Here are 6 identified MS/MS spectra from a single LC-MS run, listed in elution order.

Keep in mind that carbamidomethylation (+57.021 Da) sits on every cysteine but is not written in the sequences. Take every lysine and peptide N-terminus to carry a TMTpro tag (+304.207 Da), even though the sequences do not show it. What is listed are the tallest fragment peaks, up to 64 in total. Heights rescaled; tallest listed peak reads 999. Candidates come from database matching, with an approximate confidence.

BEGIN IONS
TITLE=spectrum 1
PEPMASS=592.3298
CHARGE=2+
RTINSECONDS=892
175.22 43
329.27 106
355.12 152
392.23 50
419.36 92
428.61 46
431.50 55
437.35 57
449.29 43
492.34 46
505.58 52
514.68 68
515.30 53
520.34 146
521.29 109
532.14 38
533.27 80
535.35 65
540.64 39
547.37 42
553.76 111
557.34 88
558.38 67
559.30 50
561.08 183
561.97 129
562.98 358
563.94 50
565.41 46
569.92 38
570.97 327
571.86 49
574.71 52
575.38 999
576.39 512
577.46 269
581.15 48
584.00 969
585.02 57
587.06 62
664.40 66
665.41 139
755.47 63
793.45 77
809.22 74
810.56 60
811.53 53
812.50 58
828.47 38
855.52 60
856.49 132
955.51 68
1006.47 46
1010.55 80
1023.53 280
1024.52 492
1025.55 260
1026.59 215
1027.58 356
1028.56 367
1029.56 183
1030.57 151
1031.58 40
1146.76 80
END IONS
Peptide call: SGAPHTPGR, probable
Chemical formula: C44[13C]7H83N15[15N]2O15 | Error: +1.7 ppm | Protein's organism: Rattus norvegicus | Observed mass: 1182.645 Da
Matched peaks: 175.22 is y1, 329.27 is y3, 664.40 is y6, 392.23 is b1, 449.29 is b2, 520.34 is b3, 855.52 is b6, 492.34 is a3

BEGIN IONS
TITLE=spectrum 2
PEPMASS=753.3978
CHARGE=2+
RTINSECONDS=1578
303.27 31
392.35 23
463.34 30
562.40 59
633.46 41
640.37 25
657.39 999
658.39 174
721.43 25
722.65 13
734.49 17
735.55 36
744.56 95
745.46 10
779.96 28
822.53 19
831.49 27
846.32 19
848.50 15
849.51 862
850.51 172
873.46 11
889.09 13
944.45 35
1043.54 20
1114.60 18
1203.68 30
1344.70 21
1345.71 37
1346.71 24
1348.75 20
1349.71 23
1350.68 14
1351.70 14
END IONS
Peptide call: SAGTVEPQQER, probable
Chemical formula: C56[13C]7H105N17[15N]2O23 | Error: +0.3 ppm | Observed mass: 1504.781 Da
Matched peaks: 657.39 is y5, 392.35 is b1, 463.34 is b2, 849.51 is b6, 640.37 is y5-NH3, 831.49 is b6-H2O, 744.56 is parent-H2O++, 658.39 is y5 13C, 850.51 is b6 13C

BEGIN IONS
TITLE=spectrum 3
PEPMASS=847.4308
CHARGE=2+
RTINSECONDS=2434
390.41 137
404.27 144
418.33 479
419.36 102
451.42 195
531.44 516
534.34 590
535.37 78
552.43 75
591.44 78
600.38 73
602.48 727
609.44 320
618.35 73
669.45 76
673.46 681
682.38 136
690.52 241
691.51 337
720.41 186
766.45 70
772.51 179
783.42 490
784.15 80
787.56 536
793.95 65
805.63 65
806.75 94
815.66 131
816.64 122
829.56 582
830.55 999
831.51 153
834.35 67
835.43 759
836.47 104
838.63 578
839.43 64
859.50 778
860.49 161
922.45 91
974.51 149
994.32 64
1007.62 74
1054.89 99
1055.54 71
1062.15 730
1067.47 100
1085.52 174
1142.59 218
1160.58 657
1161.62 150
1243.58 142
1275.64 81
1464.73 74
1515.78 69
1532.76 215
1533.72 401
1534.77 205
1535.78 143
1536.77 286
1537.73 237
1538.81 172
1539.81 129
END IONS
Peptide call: NDGEDSYGTK, confident
Chemical formula: C59[13C]14H114N14[15N]4O27 | Error: +1.1 ppm | Observed mass: 1692.847 Da
Matched peaks: 451.42 is y1, 552.43 is y2, 609.44 is y3, 772.51 is y4, 859.50 is y5, 974.51 is y6, 1160.58 is y8, 1275.64 is y9, 534.34 is b2, 720.41 is b4, 835.43 is b5, 922.45 is b6, 1085.52 is b7, 1243.58 is b9, 1067.47 is b7-H2O, 1142.59 is b8 or y8-H2O, 838.63 is parent-H2O++, 836.47 is b5 13C, 860.49 is y5 13C, 1161.62 is y8 13C

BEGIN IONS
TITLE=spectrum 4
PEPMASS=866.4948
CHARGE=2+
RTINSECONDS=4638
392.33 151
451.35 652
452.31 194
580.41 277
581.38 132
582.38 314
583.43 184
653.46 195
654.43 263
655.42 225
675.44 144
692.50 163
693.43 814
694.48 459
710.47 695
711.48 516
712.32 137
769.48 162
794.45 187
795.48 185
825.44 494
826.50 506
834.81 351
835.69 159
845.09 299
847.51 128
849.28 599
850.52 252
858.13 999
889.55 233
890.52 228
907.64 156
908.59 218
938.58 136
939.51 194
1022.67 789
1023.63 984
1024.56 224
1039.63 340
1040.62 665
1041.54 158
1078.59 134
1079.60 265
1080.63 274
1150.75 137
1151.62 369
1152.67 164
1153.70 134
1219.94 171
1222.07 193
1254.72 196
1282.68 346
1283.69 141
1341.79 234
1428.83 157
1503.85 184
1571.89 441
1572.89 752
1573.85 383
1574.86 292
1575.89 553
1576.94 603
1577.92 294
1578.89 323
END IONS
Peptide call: SSTITIDQMK, confident
Chemical formula: C62[13C]14H132N14[15N]4O24S | Error: +1.0 ppm | Protein's organism: Rattus norvegicus | Observed mass: 1730.975 Da
Matched peaks: 582.38 is y2, 710.47 is y3, 825.44 is y4, 938.58 is y5, 1039.63 is y6, 1152.67 is y7, 392.33 is b1, 580.41 is b3, 693.43 is b4, 794.45 is b5, 907.64 is b6, 1022.67 is b7, 1150.75 is b8, 692.50 is y3-H2O, 675.44 is b4-H2O, 889.55 is b6-H2O, 451.35 is y1 or a2, 581.38 is b3 13C, 694.48 is b4 13C, 1153.70 is y7 13C

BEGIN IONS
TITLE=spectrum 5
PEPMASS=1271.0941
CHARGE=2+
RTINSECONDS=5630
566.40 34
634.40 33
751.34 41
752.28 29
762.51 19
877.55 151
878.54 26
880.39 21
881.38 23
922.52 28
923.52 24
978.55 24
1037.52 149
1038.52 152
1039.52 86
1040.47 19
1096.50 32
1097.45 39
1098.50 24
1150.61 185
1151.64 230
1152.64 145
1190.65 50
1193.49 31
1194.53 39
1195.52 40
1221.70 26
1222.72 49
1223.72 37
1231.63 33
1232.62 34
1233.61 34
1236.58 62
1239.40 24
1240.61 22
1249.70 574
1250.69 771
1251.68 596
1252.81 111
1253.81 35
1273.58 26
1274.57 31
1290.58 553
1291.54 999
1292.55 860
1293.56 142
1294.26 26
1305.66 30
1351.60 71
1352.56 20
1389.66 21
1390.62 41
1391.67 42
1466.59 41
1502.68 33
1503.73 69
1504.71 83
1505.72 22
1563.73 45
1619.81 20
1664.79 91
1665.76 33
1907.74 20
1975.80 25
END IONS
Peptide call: NFPVDTPDDYETQQWPER, probable
Chemical formula: C107[13C]7H162N26[15N]2O38 | Error: -1.7 ppm | Protein's organism: Rattus norvegicus | Observed mass: 2540.174 Da
Matched peaks: 1236.58 is y9, 1351.60 is y10, 1466.59 is y11, 1563.73 is y12, 1664.79 is y13, 1975.80 is y16, 566.40 is b2, 762.51 is b4, 877.55 is b5, 978.55 is b6, 1190.65 is b8, 1305.66 is b9, 878.54 is b5 13C, 1352.56 is y10 13C, 1665.76 is y13 13C

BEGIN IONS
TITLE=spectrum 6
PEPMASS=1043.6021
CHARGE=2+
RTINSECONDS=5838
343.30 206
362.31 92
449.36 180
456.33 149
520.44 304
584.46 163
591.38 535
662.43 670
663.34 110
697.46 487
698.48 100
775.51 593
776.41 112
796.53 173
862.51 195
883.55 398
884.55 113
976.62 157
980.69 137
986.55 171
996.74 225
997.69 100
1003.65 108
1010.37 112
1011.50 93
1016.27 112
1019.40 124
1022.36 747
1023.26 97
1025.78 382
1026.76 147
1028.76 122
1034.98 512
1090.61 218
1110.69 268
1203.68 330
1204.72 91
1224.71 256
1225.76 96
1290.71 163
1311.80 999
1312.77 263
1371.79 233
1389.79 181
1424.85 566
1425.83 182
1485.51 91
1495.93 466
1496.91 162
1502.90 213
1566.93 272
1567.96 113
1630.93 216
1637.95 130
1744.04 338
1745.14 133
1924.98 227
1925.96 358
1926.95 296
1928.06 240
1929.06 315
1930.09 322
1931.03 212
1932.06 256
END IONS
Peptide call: GSAAALSNNLSVLQLPAR, confident
Chemical formula: C84[13C]7H157N25[15N]2O28 | Error: +1.4 ppm | Protein's organism: Rattus norvegicus | Observed mass: 2085.190 Da
Matched peaks: 343.30 is y3, 456.33 is y4, 584.46 is y5, 697.46 is y6, 796.53 is y7, 883.55 is y8, 996.74 is y9, 1110.69 is y10, 1224.71 is y11, 1311.80 is y12, 1424.85 is y13, 1495.93 is y14, 1566.93 is y15, 1637.95 is y16, 362.31 is b1, 449.36 is b2, 520.44 is b3, 591.38 is b4, 662.43 is b5, 775.51 is b6, 862.51 is b7, 976.62 is b8, 1090.61 is b9, 1203.68 is b10, 1290.71 is b11, 1389.79 is b12, 1502.90 is b13, 1630.93 is b14, 1744.04 is b15, 1371.79 is b12-H2O, 1034.98 is parent-H2O++, 663.34 is b5 13C, 698.48 is y6 13C, 776.41 is b6 13C, 884.55 is y8 13C, 997.69 is y9 13C, 1204.72 is b10 13C, 1225.76 is y11 13C, 1312.77 is y12 13C, 1425.83 is y13 13C, 1496.91 is y14 13C, 1567.96 is y15 13C, 1745.14 is b15 13C

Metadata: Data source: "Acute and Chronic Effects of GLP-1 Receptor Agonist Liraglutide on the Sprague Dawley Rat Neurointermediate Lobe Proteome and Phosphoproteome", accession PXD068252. The biological material was derived from Rattus norvegicus. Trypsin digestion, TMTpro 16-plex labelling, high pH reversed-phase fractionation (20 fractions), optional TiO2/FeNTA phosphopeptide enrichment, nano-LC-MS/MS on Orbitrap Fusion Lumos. Sample conditions: material: neurointermediate lobe of pituitary; strain: Sprague Dawley; fraction: 10. The protease used was trypsin. For these measurements the instrument was Orbitrap Fusion Lumos and fragmentation was done by CID. Fragment masses are of low resolution, good to about 0.5 m/z.